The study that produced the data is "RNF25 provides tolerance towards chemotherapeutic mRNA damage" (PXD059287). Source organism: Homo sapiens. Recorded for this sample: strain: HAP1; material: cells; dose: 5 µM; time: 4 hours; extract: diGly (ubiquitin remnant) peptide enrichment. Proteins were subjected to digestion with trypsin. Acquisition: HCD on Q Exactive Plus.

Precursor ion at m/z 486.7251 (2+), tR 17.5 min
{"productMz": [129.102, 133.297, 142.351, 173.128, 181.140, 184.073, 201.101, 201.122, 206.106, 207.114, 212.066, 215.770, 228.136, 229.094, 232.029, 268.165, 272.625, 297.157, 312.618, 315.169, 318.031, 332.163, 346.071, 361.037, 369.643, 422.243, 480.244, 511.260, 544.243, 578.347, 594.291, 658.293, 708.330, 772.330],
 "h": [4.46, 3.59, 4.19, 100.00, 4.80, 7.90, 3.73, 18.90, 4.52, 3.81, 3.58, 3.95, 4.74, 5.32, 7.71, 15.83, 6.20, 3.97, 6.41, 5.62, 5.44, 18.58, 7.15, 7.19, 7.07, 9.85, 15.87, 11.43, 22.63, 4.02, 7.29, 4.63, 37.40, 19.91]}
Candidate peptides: {"SINNPDM(ox)R(+10)": 0.98}
PTMs: oxidation on M7 and a heavy SILAC label on R8 | Calculated monoisotopic mass: 971.4370 Da | Matched intensity: 72% | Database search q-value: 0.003 | Protein match: ATP-citrate synthase (ACLY, P53396) | Position in protein: 979-986 | Measured neutral mass: 971.436 Da
Fragment annotation: a2 173.128, y6-64 708.330, y4 544.243, y6 772.330, b2 201.122, y2 332.163, y4-64 480.244, y2-64 268.165, y5-64 594.291, y4^2+ 272.625, b3 315.169, int. NN 229.094, int. IN 228.136, y5 658.293, b3-18 297.157